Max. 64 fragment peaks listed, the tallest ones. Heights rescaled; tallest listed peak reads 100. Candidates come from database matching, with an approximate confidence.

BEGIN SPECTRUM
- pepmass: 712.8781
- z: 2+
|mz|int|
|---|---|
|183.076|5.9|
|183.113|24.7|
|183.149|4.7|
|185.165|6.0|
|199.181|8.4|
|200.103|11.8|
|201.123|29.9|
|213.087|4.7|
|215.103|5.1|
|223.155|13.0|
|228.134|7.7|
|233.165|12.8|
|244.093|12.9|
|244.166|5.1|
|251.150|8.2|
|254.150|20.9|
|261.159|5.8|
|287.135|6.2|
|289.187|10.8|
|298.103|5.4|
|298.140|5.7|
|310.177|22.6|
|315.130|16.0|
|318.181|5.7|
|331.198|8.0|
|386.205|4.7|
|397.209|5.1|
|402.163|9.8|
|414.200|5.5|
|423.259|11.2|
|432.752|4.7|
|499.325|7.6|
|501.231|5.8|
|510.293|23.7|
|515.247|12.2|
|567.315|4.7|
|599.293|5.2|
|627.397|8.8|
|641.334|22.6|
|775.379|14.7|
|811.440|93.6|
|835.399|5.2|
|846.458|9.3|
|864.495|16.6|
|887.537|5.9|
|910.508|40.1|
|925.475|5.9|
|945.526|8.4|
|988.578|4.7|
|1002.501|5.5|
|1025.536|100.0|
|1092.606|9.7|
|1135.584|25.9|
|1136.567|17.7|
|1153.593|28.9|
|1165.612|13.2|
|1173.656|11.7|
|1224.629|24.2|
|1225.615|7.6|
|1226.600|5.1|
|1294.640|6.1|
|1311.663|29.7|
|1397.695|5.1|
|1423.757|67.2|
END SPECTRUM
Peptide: LSAQDVVAMSLYK, probability 99%
PTMs: none
Monoisotopic mass: 1423.7381 Da
Bonds covered: 10 of 12
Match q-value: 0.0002
Peaks accounted for: 310.177 is y2; 423.259 is y3; 510.293 is y4; 641.334 is y5; 811.440 is y7; 910.508 is y8; 1025.536 is y9; 1153.593 is y10; 1224.629 is y11; 1311.663 is y12; 201.123 is b2; 515.247 is b5; 1002.501 is b10; 1135.584 is y10-H2O; 1136.567 is y10-NH3; 1294.640 is y12-NH3; 183.113 is b2-H2O; 254.150 is b3-H2O; 244.166 is a3; 200.103 is int. AQ; 215.103 is int. DV; 244.093 is int. QD; 287.135 is int. SAQ; 315.130 is int. AQD; 402.163 is int. SAQD; 414.200 is int. AQDV

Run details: The sample is from Saccharomyces cerevisiae. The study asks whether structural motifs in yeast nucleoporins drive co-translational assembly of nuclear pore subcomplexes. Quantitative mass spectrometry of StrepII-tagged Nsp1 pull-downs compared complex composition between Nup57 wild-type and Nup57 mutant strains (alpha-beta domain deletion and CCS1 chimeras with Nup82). Sample details: material: affinity pull-down eluate. Proteins were proteolysed with trypsin. Acquisition instrument: Orbitrap Fusion Lumos. Fragment peaks have been charge-reduced to 1+ wherever their charge could be determined.